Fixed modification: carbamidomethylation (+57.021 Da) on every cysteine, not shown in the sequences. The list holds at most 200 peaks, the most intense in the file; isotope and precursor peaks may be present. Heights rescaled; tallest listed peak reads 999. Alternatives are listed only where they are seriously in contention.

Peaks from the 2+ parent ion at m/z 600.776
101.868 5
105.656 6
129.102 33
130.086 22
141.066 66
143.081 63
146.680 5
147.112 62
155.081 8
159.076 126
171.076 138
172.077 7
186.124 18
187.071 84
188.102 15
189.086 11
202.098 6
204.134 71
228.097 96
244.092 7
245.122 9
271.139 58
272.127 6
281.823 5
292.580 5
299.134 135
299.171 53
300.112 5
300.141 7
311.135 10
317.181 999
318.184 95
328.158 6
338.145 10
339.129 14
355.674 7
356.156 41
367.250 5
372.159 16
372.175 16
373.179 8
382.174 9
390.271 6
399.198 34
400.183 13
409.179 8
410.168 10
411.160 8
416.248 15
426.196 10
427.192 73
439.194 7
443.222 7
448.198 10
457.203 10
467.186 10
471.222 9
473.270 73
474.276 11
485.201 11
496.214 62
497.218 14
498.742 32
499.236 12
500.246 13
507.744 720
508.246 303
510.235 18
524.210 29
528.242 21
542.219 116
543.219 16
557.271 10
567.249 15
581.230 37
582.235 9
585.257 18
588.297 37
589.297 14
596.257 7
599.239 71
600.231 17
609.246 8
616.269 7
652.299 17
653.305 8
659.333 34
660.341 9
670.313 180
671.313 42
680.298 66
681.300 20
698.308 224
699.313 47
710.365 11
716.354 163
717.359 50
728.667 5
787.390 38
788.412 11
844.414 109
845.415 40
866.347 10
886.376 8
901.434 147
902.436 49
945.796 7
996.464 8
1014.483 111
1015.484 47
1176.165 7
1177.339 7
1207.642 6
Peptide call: GEP(ox)GGAGADGVP(ox)GK [probable, 90%]
PTMs: oxidation on P3 and oxidation on P12
Chemical formula: C48H77N15O21
Cleavages seen: 12 of 13
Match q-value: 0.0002
Observed mass: 1199.537 Da
Order not fixed by the main ion series: G1-E2
Peaks accounted for: y1-18 at 129.10 | y1-17 at 130.09 | P(ox)G-28 internal at 143.08 | y1 at 147.11 | a2 at 159.08 | P(ox)G internal at 171.08 | P(ox)G internal+i at 172.08 | y2-18 at 186.12 | b2 at 187.07 | y2 at 204.13 | P(ox)GG internal at 228.10 | GAD internal at 244.09 | P(ox)GGA internal at 299.13 | y3-18 at 299.17 | y3 at 317.18 | y3+i at 318.18 | b4-18 at 339.13 | P(ox)GGAG internal at 356.16 | y4 at 416.25 | P(ox)GGAGA internal at 427.19 | a6 at 457.20 | b6-18 at 467.19 | y5 at 473.27 | y5+i at 474.28 | b6 at 485.20 | y12-18^2 at 498.74 | y12-17^2 at 499.24 | y12^2 at 507.74 | y12^2+i at 508.25 | b7-18 at 524.21 | b7 at 542.22 | b7+i at 543.22 | y6 at 588.30 | y6+i at 589.30 | y7 at 659.33 | y7+i at 660.34 | y8 at 716.35 | y8+i at 717.36 | y9 at 787.39 | y10 at 844.41 | y10+i at 845.42 | y11 at 901.43 | y11+i at 902.44 | y12-18 at 996.46 | y12 at 1014.48 | y12+i at 1015.48

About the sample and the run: For digestion, trypsin was used. These spectra were measured on LTQ Orbitrap Velos.